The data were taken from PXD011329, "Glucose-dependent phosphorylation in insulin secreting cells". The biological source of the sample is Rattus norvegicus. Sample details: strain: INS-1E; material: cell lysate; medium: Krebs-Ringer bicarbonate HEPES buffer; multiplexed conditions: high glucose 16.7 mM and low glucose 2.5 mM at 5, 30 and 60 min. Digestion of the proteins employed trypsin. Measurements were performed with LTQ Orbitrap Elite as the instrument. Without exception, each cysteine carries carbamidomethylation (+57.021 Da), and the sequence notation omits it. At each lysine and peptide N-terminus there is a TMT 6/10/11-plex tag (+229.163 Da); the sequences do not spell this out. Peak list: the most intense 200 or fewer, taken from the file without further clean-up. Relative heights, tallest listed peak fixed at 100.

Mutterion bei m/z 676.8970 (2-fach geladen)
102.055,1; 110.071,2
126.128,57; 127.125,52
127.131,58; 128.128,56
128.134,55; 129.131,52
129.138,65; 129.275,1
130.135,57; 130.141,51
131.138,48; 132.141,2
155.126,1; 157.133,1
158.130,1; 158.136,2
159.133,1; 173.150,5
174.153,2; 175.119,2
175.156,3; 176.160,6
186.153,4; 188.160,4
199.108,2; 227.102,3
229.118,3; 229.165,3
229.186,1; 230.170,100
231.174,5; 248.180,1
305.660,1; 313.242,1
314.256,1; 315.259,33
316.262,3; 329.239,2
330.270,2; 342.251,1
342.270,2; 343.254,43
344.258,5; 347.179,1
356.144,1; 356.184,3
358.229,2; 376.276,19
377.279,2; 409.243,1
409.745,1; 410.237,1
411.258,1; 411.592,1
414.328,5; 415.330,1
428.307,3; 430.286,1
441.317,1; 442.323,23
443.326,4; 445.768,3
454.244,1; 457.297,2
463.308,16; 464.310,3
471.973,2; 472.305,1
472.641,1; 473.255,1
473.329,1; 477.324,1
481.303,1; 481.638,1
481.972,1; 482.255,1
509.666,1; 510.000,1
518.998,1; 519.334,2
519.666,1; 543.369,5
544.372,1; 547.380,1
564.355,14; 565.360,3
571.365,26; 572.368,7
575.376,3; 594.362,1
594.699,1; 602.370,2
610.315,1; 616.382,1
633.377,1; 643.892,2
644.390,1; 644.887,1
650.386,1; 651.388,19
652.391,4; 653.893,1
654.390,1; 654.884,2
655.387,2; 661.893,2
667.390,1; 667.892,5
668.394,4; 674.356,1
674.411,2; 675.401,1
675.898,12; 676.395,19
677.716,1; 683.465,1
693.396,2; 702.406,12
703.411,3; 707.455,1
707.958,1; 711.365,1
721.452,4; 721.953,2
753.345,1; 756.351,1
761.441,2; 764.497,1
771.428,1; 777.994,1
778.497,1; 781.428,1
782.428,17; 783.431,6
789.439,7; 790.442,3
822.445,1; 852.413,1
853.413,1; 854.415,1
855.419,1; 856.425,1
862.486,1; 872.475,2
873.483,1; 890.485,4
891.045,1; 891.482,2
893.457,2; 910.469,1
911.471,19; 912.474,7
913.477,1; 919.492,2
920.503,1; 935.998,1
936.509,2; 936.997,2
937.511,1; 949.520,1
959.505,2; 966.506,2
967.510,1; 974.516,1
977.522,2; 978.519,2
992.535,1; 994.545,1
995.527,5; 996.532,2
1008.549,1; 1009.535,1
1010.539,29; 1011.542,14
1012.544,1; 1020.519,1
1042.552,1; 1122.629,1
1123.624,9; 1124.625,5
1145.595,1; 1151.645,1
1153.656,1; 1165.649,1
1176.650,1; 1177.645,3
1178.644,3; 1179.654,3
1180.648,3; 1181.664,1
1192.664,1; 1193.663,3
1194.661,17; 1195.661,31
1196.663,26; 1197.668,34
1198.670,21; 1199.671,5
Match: IVEMSTSK - near certain, 99%
Molecular formula: C53[13C]8H107N11[15N]2O18S; Monoisotopic mass: 1351.7787 Da; Precursor error: +0.6 ppm; Matched intensity: 74%; Cleavages seen: 7 of 7
Interpreted peaks: 102.055 (immonium E), 126.128 (reporter), 127.125 (reporter), 127.131 (reporter), 128.128 (reporter), 128.134 (reporter), 129.131 (reporter), 129.138 (reporter), 130.135 (reporter), 130.141 (reporter), 131.138 (reporter), 132.141 (reporter isotope), 229.118 (internal VE), 230.170 (tag ion), 231.174 (tag ion isotope), 315.259 (a1), 316.262 (a1 isotope), 343.254 (b1), 344.258 (b1 isotope), 376.276 (y1), 377.279 (y1 isotope), 414.328 (a2), 415.330 (a2 isotope), 442.323 (b2), 443.326 (b2 isotope), 463.308 (y2), 464.310 (y2 isotope), 543.369 (a3), 544.372 (a3 isotope), 564.355 (y3), 565.360 (y3 isotope), 571.365 (b3), 572.368 (b3 isotope), 633.377 (y4-H2O), 651.388 (y4), 652.391 (y4 isotope), 667.892 (p-H2O++), 668.394 (p-H2O++ isotope), 674.411 (a4), 702.406 (b4), 703.411 (b4 isotope), 761.441 (a5), 771.428 (b5-H2O), 782.428 (y5), 783.431 (y5 isotope), 789.439 (b5), 790.442 (b5 isotope), 862.486 (a6), 872.475 (b6-H2O), 873.483 (b6-H2O isotope), 890.485 (b6), 891.482 (b6 isotope), 893.457 (y6-H2O), 911.471 (y6), 912.474 (y6 isotope), 913.477 (y6 2nd isotope), 949.520 (a7), 959.505 (b7-H2O), 977.522 (b7), 978.519 (b7 isotope), 992.535 (y7-H2O), 1010.539 (y7), 1011.542 (y7 isotope), 1012.544 (y7 2nd isotope)